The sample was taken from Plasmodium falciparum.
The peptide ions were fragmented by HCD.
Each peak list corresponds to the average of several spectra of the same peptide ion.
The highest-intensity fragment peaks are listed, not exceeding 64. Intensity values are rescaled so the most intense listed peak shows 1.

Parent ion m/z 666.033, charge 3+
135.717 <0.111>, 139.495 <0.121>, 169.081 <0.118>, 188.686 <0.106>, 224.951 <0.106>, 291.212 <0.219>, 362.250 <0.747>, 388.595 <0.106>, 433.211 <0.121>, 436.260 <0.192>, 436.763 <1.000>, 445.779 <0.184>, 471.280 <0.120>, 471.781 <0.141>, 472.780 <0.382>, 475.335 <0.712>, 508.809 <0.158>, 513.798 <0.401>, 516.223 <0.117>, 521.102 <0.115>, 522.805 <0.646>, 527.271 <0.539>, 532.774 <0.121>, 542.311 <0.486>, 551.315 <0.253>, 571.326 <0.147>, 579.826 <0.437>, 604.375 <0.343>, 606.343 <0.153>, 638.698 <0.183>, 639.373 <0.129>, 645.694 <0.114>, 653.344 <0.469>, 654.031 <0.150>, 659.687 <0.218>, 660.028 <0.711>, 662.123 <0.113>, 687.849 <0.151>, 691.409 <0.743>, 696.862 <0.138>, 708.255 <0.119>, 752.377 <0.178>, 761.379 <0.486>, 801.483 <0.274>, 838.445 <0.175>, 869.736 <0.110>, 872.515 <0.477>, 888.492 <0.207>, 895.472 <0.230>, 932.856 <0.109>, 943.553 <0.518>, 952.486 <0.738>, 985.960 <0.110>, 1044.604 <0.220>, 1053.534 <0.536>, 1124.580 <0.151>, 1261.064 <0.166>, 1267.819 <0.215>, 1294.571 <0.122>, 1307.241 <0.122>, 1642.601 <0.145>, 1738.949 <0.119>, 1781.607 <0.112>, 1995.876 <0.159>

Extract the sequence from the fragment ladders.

Precursor record: m/z 666.033 | charge 3+ | neutral mass 1995.077 Da.

y-ion ladder, read starting at the C-terminus, from H2O plus a proton (19.018):
y1 291.212: +272.194 = K(+144.10)
y2 362.250: +71.038 = A
y3 475.335: +113.085 = L/I
y4 604.375: +129.040 = E
y5 691.409: +87.034 = S
y6 838.445: +147.036 = M(+15.99)
y7 895.472: +57.027 = G
y8 952.486: +57.014 = G
y9 1053.534: +101.048 = T
y10 1124.580: +71.046 = A
From the final y ion to the whole peptide (MH+): 871.50 = a stretch that the mass alone does not identify

Reading from the N-terminal end, the b series starts at a proton (1.007):
b? 801.483: +800.476 = a stretch that the mass alone does not identify
b? 872.515: +71.032 = A
b? 943.553: +71.038 = A
b? 1044.604: +101.051 = T

These steps get as far as [800.476 Da]AATGGM[+15.9949]SELAK[+144.1021], leaving the gaps open. L stands for leucine or isoleucine, which have the same mass.

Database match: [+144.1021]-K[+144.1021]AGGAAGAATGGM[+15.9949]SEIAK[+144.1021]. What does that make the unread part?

800.476 = [+144.1021]-K[+144.1021]AGGAAG (calculated 800.475)
Total: 1995.078 Da calculated, 1995.077 Da from the precursor.

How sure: 0.99
Peaks accounted for: [(436.763, "b8^2+"), (362.250, "y2"), (691.409, "y5"), (952.486, "y8"), (475.335, "y3"), (660.028, "precursor-18^3+"), (522.805, "b10^2+"), (527.271, "y9^2+"), (1053.534, "y9"), (943.553, "b9"), (542.311, "b11-18^2+"), (761.379, "b15^2+"), (872.515, "b8"), (653.344, "b13^2+"), (579.826, "b12^2+"), (513.798, "b10-18^2+"), (604.375, "y4"), (801.483, "b7"), (551.315, "b11^2+"), (895.472, "y7"), (1044.604, "b10"), (291.212, "y1"), (888.492, "y8-64"), (752.377, "b15-18^2+"), (838.445, "y6"), (1124.580, "y10"), (687.849, "b14-18^2+"), (696.862, "b14^2+")]